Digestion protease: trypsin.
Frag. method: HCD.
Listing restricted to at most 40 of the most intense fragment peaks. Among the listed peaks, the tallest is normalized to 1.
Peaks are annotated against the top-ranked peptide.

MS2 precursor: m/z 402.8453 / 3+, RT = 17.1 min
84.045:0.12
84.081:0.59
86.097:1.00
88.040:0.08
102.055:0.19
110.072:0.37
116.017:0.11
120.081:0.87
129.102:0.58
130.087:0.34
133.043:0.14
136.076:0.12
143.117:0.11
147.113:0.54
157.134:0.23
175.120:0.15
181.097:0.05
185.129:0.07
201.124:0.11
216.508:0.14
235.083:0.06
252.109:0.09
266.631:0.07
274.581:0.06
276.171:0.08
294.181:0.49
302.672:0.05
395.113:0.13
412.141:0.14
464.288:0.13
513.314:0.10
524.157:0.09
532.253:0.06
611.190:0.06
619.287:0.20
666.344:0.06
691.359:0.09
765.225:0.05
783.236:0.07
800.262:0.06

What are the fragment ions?
y1 (147.113), y2 (294.181), y4 (464.288), y6 (666.344), b3 (412.141), b7 (800.262), y1-H2O (129.102), y1-NH3 (130.087), y2-H2O (276.171), b3-NH3 (395.113), b4-NH3 (524.157), b5-NH3 (611.190), b7-NH3 (783.236), a1 (133.043), int(NH) (252.109), imm(E-H2O) (84.045), imm(K-NH3) (84.081), imm(L/I) (86.097), imm(D) (88.040), imm(E) (102.055), imm(H) (110.072), imm(F) (120.081)

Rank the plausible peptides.
1) C(cam)NHESDGIFK (confidence 99%)

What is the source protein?
Dihydrolipoyl dehydrogenase (EmuJ_000870200, A0A068Y997), residues 416 to 425.